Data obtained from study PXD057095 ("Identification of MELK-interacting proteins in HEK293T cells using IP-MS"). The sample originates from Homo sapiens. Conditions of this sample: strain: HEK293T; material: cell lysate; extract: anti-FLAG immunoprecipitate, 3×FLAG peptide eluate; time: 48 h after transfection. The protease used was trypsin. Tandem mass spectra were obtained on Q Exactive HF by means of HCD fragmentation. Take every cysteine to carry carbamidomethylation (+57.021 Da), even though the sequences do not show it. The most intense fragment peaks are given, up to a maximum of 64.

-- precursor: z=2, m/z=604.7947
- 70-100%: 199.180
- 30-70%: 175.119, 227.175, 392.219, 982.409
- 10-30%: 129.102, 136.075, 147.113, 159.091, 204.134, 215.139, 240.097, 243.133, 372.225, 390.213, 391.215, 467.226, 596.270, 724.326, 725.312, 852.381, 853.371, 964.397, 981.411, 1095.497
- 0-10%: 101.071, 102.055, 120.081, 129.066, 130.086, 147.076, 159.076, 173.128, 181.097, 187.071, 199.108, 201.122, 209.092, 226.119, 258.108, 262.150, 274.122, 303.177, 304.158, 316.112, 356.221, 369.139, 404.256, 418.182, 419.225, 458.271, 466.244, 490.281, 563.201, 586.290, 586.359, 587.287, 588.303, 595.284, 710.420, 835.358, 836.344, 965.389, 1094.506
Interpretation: IIETM(+15.99)PMTEK
Certainty: 55%
Next best: IIETMPM(+15.99)TEK (30%)
The fragments leave the site open.
Source protein: Acyl-CoA-binding domain-containing protein 5 (ACBD5, Q5T8D3); Protein positions: 124-133; Species: Homo sapiens
Fragment ions (best match): imm E at 102.055; y1-18 at 129.102; y1-17 at 130.086; y1 at 147.113; a2 at 199.180; b2 at 227.175; b3 at 356.221; y7-18(2+) at 418.182; b5-18 at 586.290; y5-18 at 587.287; y7-18 at 835.358; y7-17 at 836.344; y7 at 853.371; y8-18 at 964.397; y8-17 at 965.389; y8 at 982.409; y9 at 1095.497